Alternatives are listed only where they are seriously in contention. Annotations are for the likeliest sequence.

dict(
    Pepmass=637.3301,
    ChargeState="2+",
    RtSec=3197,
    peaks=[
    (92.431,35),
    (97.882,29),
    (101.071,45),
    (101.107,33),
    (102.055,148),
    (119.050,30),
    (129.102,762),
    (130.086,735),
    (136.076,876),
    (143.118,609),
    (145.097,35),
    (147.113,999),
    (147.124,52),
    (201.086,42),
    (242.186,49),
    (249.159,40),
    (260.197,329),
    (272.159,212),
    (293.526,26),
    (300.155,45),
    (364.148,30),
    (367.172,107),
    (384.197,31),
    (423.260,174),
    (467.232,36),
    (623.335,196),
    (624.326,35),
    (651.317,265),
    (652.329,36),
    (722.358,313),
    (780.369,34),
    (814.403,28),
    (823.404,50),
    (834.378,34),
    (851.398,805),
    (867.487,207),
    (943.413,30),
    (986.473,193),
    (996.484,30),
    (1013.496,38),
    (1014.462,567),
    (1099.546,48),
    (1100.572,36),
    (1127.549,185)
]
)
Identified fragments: 101.071 [Q immonium], 101.107 [K immonium], 102.055 [E immonium], 129.102 [y1-H2O+], 130.086 [y1-NH3+], 136.076 [Y immonium], 145.097 [a2+], 147.113 [y1+], 201.086 [int. AE], 242.186 [y2-H2O+], 260.197 [y2+], 300.155 [int. VAE], 364.148 [int. AEY], 367.172 [b3+], 423.260 [y3+], 623.335 [y5+], 651.317 [b6+], 722.358 [b7+], 823.404 [a8+], 834.378 [b8-NH3+], 851.398 [b8+], 986.473 [a9+], 1014.462 [b9+], 1099.546 [a10+], 1127.549 [b10+]
Ranked matches:
- ATH[+57.0215]QGVAEYLK (tentative, 55%)
- [+57.0215]-ATHQGVAEYLK (doubtful, 15%)
Measured neutral mass: 1272.646 Da

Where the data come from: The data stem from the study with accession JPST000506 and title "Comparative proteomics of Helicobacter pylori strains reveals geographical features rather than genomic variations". Recorded for this sample: organism: Helicobacter pylori. Protein digestion was performed with trypsin.